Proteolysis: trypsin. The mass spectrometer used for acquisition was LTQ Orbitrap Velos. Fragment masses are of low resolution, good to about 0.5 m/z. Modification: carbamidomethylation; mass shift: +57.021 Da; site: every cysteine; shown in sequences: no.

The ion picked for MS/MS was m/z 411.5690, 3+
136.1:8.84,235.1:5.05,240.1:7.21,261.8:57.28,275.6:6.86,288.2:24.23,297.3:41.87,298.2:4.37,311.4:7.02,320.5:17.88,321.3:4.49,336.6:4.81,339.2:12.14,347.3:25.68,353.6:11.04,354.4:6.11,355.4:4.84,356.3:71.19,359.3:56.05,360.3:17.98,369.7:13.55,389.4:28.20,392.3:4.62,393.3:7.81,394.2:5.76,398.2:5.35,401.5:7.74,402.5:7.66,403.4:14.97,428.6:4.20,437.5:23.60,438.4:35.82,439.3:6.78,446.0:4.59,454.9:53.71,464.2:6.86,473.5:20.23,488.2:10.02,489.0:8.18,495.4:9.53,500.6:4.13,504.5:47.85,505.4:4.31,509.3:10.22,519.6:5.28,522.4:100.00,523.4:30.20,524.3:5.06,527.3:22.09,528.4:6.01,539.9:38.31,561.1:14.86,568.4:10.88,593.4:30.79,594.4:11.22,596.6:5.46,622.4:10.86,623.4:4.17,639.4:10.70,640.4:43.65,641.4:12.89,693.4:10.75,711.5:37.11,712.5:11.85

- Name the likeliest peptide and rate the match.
  1. EQVVALAYALR - high, 99%

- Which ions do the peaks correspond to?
  522.4,y4
356.3,b7++
261.8,y4++
359.3,y3
640.4,b6
297.3,y5++
711.5,b7
593.4,y5
523.4,y4 isotope
389.4,y7++
347.3,b7-H2O++
288.2,y2
527.3,b5
473.5,b9++
360.3,y3 isotope
641.4,b6 isotope
339.2,b3-H2O
712.5,b7 isotope
594.4,y5 isotope
622.4,b6-H2O
693.4,b7-H2O
509.3,b5-H2O
488.2,y9++
136.1,imm Y
240.1,b2-H2O
528.4,b5 isotope

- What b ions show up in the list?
  b5, b6, b7 and b9.